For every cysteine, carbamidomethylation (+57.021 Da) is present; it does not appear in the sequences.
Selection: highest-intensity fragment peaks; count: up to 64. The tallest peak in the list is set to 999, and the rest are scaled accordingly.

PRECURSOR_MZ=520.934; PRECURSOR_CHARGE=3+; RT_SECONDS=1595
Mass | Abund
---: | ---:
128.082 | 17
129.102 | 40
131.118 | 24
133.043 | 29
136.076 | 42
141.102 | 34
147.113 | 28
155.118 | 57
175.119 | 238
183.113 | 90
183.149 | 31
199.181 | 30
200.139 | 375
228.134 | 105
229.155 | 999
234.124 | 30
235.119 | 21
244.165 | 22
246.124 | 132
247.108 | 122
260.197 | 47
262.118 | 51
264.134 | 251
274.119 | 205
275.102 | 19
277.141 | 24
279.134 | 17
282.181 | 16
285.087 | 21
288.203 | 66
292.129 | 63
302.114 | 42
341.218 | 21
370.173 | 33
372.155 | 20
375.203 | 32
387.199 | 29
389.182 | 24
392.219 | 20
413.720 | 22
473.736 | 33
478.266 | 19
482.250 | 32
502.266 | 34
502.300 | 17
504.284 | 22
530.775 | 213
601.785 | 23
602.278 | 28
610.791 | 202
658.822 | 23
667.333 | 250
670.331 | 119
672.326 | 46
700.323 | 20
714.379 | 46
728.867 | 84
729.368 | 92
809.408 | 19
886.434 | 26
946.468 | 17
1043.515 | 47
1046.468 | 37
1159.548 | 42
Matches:
* NLICPHRPWPDR: 0.99
Elemental formula: C69H105N23O17S
Share of listed intensity explained: 37%
Bonds covered: 8 of 11
From protein: Importin-5 (IPO5, O00410)
Protein's organism: Homo sapiens
Neutral mass: 1559.780 Da
Order taken from the database: N1-L2, P8-W9, P10-D11
Peaks accounted for: imm C(cam) (133.04), y1 (175.12), a2 (200.14), b2 (228.13), b3 (341.22), y3-NH3 (370.17), y3 (387.20), y6^2 (413.72), y7-NH3^2 (473.74), y7^2 (482.25), y8^2 (530.78), y9-H2O^2 (601.79), y9-NH3^2 (602.28), y9^2 (610.79), y10-NH3^2 (658.82), y10^2 (667.33), y5 (670.33), y6-NH3 (809.41), y7-NH3 (946.47), y8-NH3 (1043.52)

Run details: Organism of origin: Homo sapiens. Peptide fragmentation: HCD.